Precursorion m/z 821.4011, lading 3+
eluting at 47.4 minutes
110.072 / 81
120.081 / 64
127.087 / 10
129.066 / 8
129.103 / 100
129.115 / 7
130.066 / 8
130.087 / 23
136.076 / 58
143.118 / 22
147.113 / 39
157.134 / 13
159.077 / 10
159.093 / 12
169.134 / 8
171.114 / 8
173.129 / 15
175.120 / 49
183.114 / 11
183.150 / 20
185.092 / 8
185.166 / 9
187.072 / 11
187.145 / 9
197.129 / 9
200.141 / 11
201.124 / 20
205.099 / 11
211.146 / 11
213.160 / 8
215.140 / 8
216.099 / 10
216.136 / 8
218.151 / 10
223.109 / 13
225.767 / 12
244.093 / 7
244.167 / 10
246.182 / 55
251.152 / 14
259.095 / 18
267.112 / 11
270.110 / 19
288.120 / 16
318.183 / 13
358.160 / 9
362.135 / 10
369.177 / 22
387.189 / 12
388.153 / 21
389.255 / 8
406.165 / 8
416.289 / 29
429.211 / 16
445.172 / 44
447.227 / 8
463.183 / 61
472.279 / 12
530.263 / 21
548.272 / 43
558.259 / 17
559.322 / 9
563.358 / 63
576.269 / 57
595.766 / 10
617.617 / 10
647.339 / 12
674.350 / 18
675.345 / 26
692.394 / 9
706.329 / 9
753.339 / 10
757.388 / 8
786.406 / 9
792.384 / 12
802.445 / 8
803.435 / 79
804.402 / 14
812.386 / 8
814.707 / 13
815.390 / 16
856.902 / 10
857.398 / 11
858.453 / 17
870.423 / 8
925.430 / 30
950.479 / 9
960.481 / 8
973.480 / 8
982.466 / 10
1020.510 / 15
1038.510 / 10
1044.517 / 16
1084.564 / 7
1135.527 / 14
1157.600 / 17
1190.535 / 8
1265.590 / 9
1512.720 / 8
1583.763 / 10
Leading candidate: DATVLIHEATFEDSMKDEAIAR
Certainty: near certain
Modifications: none; Chemical formula: C105H168N28O38S; Precursor error: +0.8 ppm; Explained intensity: 26%; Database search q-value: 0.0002; Residues whose order the peaks leave open: D1-A2, F11-E12, S14-M15, E18-A21
Explained peaks: 175.120: y1 +R, 559.322: y5, 674.350: y6 +D, 802.445: y7 +K, 1020.510: y9 +SM, 1135.527: y10 +D, 706.329: y12^2 +FE, 1512.720: y13 +T, 1583.763: y14 +A, 792.384: y14^2, 856.902: y15^2 +E, 925.430: y16^2 +H, 1038.510: y18^2 +LI, 187.072: b2 +DA, 288.120: b3 +T, 387.189: b4 +V, 950.479: b9, 270.110: b3-18, 369.177: b4-18, 159.077: a2, 815.390: p-18^3, 110.072: H immonium, 120.081: F immonium, 129.115: R immonium, 857.398: y15^2 M+1

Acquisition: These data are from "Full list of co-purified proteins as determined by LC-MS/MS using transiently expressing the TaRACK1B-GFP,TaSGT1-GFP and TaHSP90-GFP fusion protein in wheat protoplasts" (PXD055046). In terms of species, the sample is from Triticum aestivum. Conditions of this sample: material: protoplasts; genotype: transient expression of TaSGT1-GFP; treatment: bait TaSGT1-GFP; time: 16 h after transfection; extract: immunoprecipitation eluate. Digestion: trypsin. Fragmentation technique: HCD.